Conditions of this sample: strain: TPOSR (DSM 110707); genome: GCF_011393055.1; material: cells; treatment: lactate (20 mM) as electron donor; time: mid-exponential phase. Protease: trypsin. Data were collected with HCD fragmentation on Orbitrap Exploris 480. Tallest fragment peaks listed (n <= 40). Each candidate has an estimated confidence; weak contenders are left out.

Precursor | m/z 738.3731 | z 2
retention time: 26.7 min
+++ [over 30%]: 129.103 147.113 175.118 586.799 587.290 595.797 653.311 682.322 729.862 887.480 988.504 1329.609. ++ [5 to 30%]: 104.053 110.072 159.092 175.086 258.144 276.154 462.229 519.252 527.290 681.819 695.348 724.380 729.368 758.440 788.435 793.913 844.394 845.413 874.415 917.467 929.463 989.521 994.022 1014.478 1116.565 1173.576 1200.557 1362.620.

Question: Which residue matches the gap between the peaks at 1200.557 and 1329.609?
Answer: The gap comes to 129.052. The residue that fits is glutamate (E), residue mass 129.043.

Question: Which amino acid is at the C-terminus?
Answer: K = lysine.

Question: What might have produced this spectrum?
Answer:
1. LGDW(ox)AERIGWEK - 90%

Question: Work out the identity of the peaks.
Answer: 729.86 (p-NH3^2+), 586.80 (y9-H2O^2+), 147.11 (y1), 988.50 (y8), 587.29 (y9-NH3^2+), 682.32 (y11^2+ isotope), 653.31 (y10^2+), 1329.61 (b11), 595.80 (y9^2+), 844.39 (b7), 729.37 (p-H2O^2+), 681.82 (y11^2+), 1362.62 (y11), 1200.56 (b10), 1173.58 (y9-NH3), 159.09 (immonium W), 1014.48 (b9), 917.47 (y7), 258.14 (a3), 519.25 (y4), 788.44 (y6), 462.23 (y3), 276.15 (y2)